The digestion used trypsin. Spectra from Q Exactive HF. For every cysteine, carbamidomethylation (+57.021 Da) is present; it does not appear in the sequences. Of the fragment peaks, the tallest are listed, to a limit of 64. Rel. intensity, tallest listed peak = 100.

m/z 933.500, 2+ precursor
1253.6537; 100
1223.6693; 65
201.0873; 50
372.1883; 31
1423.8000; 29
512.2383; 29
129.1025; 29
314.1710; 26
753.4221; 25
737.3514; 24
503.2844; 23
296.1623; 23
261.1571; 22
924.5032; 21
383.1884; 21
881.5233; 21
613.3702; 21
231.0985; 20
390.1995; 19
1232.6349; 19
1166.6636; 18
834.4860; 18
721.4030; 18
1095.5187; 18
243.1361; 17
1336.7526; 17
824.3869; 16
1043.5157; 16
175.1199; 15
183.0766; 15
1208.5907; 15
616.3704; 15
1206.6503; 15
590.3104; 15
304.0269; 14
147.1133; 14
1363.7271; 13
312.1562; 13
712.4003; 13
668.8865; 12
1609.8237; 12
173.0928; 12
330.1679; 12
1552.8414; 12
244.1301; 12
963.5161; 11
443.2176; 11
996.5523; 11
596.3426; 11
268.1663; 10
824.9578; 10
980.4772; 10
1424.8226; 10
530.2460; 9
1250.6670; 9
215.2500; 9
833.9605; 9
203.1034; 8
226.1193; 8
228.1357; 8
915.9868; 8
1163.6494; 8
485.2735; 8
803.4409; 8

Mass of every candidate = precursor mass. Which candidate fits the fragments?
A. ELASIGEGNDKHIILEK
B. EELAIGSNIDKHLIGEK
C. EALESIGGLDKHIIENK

EALESIGGLDKHIIENK, labeled C.

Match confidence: 99%
Fragment ions: 147.1133 is y1, 261.1571 is y2, 390.1995 is y3, 503.2844 is y4, 616.3704 is y5, 753.4221 is y6, 881.5233 is y7, 996.5523 is y8, 1166.6636 is y10, 1223.6693 is y11, 1336.7526 is y12, 668.8865 is y12++, 1423.8000 is y13, 712.4003 is y13++, 1552.8414 is y14, 201.0873 is b2, 314.1710 is b3, 443.2176 is b4, 530.2460 is b5, 1363.7271 is b13, 803.4409 is b15++, 129.1025 is y1-H2O, 244.1301 is y2-NH3, 372.1883 is y3-H2O, 485.2735 is y4-H2O, 1206.6503 is y11-NH3, 824.9578 is y15-NH3++, 183.0766 is b2-H2O, 296.1623 is b3-H2O, 512.2383 is b5-H2O, 1232.6349 is b12-H2O, 173.0928 is a2, 924.5032 is p-H2O++, 228.1357 is internal IGG, 243.1361 is internal LE, 312.1562 is internal LES-H2O, 330.1679 is internal LES